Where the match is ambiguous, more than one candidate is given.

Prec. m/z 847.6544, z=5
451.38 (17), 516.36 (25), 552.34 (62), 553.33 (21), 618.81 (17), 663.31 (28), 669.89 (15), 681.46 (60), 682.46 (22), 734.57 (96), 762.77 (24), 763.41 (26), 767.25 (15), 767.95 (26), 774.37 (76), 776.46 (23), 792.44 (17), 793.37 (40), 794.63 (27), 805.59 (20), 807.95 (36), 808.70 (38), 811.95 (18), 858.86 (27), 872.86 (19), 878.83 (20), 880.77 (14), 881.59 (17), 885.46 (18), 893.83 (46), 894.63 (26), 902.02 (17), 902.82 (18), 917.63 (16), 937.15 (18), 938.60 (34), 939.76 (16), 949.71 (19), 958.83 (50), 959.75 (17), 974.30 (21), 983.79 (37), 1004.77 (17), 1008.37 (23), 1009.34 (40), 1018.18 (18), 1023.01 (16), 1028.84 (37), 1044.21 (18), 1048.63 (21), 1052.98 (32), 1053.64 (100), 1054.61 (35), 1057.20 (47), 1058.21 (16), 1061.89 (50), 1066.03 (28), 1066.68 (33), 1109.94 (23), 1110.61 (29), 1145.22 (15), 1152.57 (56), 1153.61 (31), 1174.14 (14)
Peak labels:
m/z 451.38: y1
m/z 552.34: y2
m/z 681.46: y3
m/z 794.63: y4
m/z 881.59: y5
m/z 938.60: y6
m/z 893.83: y11^2
m/z 1066.03: y14^2
m/z 669.89: b7^2
m/z 807.95: b9^2
m/z 902.02: b11^2
m/z 974.30: b13^2
m/z 1052.98: b15^2
m/z 1028.84: b21^3
m/z 1061.89: b22^3
m/z 1044.21: b15-H2O^2
m/z 734.57: b8^2 or y15^3
m/z 553.33: y2+i
m/z 682.46: y3+i
m/z 939.76: y6+i
Proposed peptides:
  (+304.21)-TK(+304.21)SENGLEFTSSGSANTETTK(+304.21)VNGSLETK(+304.21), probability 99%
Elemental formula: C152[13C]28H301N47[15N]4O64
Theoretical neutral mass: 4233.2687 Da
Explained intensity: 35%
Bonds covered: 14 of 28
Protein: Non-selective voltage-gated ion channel VDAC1 (Vdac1, Q9Z2L0)
Residues the ladder does not order: T1-L7, E8-F9, T10-S11, S12-G13, S14-A15, N16-E18, T19-K21

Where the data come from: The sample analysed here came from Rattus rattus. Recorded for this sample: material: INS-1E insulinoma cells; strain: INS-1E. Protease for the digest: trypsin. The measurements used LTQ Orbitrap Velos as the mass spectrometer and CID for fragmentation. Expect fragment mass errors of up to 0.5 m/z.